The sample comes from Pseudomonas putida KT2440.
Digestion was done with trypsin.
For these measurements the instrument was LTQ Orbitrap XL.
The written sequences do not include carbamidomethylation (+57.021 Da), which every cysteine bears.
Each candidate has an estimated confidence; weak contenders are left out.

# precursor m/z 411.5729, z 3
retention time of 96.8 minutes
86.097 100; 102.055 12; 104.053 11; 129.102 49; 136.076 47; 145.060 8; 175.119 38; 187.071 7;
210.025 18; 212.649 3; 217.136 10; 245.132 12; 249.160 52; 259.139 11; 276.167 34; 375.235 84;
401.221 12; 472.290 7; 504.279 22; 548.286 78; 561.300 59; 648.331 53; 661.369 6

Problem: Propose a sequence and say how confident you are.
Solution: VKIMLSGEVTR, 0.98

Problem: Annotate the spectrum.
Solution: y1 (175.12) | y2 (276.17) | y3 (375.24) | y4 (504.28) | y5 (561.30) | y6 (648.33) | b4 (472.29) | y2-17 (259.14) | int SG (145.06) | int GE (187.07) | int IM-28 (217.14) | int IM (245.13) | imm(L/I) (86.10) | imm(E) (102.06) | imm(M) (104.05)

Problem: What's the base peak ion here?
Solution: The peak at m/z 86.097 is imm(L/I): the immonium ion of leucine or isoleucine.